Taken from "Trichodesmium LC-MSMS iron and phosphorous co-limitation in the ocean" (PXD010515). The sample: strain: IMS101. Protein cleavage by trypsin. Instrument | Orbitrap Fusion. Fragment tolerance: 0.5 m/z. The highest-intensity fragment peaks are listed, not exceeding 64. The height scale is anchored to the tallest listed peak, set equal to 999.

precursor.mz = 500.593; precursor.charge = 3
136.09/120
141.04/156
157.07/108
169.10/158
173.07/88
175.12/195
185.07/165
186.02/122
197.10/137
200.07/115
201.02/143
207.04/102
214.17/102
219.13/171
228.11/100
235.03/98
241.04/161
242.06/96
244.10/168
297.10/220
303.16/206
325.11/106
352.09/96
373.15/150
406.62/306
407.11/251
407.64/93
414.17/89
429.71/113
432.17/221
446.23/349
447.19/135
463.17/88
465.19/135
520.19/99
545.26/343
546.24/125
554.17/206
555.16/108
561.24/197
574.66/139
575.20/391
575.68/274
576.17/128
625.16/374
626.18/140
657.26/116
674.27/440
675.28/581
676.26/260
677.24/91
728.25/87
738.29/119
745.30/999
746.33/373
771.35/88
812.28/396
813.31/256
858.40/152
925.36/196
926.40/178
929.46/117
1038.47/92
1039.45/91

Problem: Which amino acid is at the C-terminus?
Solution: Arginine (R).

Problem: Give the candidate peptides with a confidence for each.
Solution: M[Oxidation]SVQLLHNDALSR (prob. 99%)

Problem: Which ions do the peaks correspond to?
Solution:
y(1): 175.12
y(4): 446.23
y(5): 561.24
y(6): 675.28
y(7): 812.28
y(7)++: 406.62
y(8): 925.36
y(8)++: 463.17
y(9): 1038.47
y(9)++: 520.19
b(2): 235.03
b(5): 575.20
y(1)-H2O: 157.07
y(2)-H2O: 244.10
b(10)-H2O++: 554.17
a(2): 207.04
y(4) 13C: 447.19
y(6) 13C: 676.26
y(7) 13C: 813.31